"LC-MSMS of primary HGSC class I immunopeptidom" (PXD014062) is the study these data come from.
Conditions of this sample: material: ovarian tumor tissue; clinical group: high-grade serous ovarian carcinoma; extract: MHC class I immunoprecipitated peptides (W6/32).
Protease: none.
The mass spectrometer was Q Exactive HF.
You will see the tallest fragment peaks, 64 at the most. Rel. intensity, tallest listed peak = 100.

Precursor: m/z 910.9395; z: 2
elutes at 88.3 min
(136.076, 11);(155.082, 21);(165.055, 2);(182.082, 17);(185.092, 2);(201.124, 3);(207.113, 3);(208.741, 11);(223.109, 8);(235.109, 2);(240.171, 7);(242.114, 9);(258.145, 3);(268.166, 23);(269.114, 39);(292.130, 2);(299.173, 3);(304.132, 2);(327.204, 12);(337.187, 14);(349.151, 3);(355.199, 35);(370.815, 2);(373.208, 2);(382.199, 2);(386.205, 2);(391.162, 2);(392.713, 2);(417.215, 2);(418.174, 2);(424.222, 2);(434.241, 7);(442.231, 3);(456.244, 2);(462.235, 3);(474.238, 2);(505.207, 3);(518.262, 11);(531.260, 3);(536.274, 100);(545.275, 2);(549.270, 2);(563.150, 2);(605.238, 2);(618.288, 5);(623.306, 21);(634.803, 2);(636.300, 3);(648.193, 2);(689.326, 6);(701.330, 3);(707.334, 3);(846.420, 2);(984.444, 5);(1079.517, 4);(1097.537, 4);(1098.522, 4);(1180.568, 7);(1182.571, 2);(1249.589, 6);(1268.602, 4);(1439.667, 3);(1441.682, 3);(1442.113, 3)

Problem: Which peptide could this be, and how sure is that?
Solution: YAGGLSSAYGGLTSPGLSY - 0.99

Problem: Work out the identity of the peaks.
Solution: 536.274 (y5+), 269.114 (y2+), 355.199 (int SPGL), 268.166 (int PGL), 623.306 (y6+), 155.082 (int PG), 182.082 (y1+), 136.076 (immonium Y), 518.262 (y5-H2O+), 242.114 (int SPG), 1180.568 (b13-H2O+), 434.241 (a5+), 689.326 (b8-H2O+), 984.444 (b11+), 618.288 (b7-H2O+), 1079.517 (b12-H2O+), 1097.537 (b12+), 636.300 (b7+), 531.260 (b6-H2O+), 462.235 (b5+), 258.145 (int GLS), 707.334 (b8+), 299.173 (int AGGL), 201.124 (int LS), 207.113 (a2+), 349.151 (b4+), 382.199 (y3+), 235.109 (b2+), 185.092 (int SP), 549.270 (b6+), 292.130 (b3+)

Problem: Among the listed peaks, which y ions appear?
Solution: y1, y2, y3, y5 and y6.

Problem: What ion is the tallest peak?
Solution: The ion y5+ gives the peak at m/z 536.274; it corresponds to the last 5 residues (PGLSY), charge 1+.